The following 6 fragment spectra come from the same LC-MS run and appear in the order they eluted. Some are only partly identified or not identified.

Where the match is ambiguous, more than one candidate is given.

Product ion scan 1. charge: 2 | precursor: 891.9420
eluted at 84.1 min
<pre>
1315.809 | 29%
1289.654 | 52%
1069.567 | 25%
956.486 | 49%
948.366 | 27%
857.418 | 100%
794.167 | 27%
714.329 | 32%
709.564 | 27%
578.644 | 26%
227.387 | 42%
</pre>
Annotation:
857.42 → y9
1289.65 → y13
956.49 → y10
714.33 → b6
1069.57 → y11
Peptide call: LNEHGYIVPGLGDAGDR
Probability correct: 0.90

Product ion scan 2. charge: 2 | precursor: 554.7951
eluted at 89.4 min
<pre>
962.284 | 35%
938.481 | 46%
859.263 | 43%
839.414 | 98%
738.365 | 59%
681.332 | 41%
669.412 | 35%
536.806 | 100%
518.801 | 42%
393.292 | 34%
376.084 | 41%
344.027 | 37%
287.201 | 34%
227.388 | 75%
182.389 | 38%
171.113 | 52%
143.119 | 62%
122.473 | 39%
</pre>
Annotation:
839.41 → y7
143.12 → a2
738.37 → y6
171.11 → b2
938.48 → y8
Peptide call: AVVTGVEMFR
Probability correct: 0.90

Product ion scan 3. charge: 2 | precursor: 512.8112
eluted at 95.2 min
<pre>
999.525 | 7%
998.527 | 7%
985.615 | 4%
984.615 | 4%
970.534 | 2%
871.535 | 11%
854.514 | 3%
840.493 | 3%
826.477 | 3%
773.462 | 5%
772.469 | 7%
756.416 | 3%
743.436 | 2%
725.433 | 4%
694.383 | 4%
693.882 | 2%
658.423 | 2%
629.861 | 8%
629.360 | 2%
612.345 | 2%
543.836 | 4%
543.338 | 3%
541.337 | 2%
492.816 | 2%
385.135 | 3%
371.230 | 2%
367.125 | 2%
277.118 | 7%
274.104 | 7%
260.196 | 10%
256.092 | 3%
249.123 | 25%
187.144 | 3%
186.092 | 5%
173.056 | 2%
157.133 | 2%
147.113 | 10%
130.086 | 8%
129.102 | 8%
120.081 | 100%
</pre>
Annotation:
840.49 → y8
157.13 → a2
541.34 → y5
Peptide call: AIDALVPIGR
Probability correct: 0.40
Also possible: something else - 0.60
Likely also present: FEGDTLVNRIELK, charge 3, m/z 511.95; its peaks: y1 147.11, y2 260.20, b2 277.12, y5 658.42, y6 772.47, y7 871.54, y8 984.62

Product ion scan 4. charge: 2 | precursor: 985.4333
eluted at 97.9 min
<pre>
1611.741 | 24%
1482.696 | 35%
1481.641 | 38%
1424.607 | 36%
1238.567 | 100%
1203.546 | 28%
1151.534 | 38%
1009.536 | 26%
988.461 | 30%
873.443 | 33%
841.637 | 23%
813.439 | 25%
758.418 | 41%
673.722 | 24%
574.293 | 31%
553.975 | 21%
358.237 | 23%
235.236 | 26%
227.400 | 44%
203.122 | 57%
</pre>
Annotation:
1238.57 → y11
203.12 → a2
758.42 → y7
1481.64 → y13
1151.53 → y10
873.44 → y8
574.29 → y5
988.46 → y9
Peptide call: MVEEGWSYDDALAEAQR
Probability correct: 0.90

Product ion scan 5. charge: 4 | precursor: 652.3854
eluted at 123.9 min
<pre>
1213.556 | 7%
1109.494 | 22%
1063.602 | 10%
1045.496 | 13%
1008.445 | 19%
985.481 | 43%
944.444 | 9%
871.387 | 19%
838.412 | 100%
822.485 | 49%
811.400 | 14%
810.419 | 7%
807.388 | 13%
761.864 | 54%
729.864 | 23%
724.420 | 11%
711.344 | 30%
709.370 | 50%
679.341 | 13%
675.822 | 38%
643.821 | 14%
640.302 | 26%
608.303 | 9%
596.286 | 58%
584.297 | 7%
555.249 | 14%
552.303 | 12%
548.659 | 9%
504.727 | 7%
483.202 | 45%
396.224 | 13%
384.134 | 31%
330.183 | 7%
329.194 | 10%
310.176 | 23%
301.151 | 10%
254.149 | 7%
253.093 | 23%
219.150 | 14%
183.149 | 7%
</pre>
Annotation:
822.49 → y15++
724.42 → y13++
1063.60 → y9
329.19 → y3
548.66 → y15+++
Peptide call: VGNALPLANIPVGTLIHNIELKPGR
Probability correct: 0.60
Also possible: something else - 0.40

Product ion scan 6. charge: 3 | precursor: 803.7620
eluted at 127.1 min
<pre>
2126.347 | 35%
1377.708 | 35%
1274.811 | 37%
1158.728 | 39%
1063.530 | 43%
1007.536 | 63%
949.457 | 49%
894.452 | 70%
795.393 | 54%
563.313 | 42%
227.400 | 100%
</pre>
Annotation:
894.45 → b8
1007.54 → b9
795.39 → b7
949.46 → y9
563.31 → y5
Peptide call: AHPDIFNVLLQVLDDGVLTDSK
Probability correct: 0.60
Also possible: something else - 0.40

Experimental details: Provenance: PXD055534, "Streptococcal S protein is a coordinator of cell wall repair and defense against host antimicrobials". Species sampled: Streptococcus pneumoniae D39. Sample conditions: strain: D39; material: cell lysate; medium: C+Y medium; time: exponential phase (OD600 0.2); extract: GFP-Trap pull-down. Digestion protease: trypsin. Analysis was carried out on Orbitrap Exploris 480.